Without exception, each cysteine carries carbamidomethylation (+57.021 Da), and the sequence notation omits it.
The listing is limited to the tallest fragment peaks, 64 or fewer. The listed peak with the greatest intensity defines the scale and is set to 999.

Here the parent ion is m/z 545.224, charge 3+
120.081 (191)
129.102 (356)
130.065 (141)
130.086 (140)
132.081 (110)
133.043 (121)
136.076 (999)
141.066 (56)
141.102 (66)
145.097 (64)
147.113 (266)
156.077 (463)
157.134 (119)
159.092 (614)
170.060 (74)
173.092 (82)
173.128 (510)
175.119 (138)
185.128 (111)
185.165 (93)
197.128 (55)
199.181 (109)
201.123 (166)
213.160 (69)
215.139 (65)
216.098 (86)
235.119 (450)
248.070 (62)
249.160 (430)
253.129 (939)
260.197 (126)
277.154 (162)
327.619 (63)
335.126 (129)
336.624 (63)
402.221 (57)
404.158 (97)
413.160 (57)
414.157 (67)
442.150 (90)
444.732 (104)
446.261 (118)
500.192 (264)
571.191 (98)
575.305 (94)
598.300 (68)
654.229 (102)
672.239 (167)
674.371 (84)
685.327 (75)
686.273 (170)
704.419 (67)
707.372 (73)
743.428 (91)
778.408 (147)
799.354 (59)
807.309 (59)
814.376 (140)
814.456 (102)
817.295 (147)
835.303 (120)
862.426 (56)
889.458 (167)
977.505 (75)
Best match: CSGHETYLWSCPH
Estimated confidence: 0.99
Modifications: only the fixed ones
Formula: C70H96N20O22S2
Calculated monoisotopic mass: 1632.6449 Da
Explained intensity: 54%
Cleavages seen: 10 of 12
Order not shown by the fragments: C1-S2, G3-H4
Fragment matches:
* 136.076 = Imm-Y
* 253.129 = y2
* 159.092 = Imm-W
* 156.077 = y1
* 235.119 = y2-H2O
* 249.160 = int(YL-CO)
* 500.192 = y4
* 686.273 = y5
* 672.239 = b6
* 277.154 = int(YL)
* 817.295 = b7-H2O
* 133.043 = a1
* 835.303 = b7
* 654.229 = b6-H2O
* 571.191 = b5
* 442.150 = b4
* 414.157 = a4
* 336.624 = b6++
* 327.619 = b6-H2O++
* 248.070 = b2
* 799.354 = y6
* 807.309 = a7
* 413.160 = y3

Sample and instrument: enzyme=trypsin. Fragmentation: HCD; instrument: Q Exactive.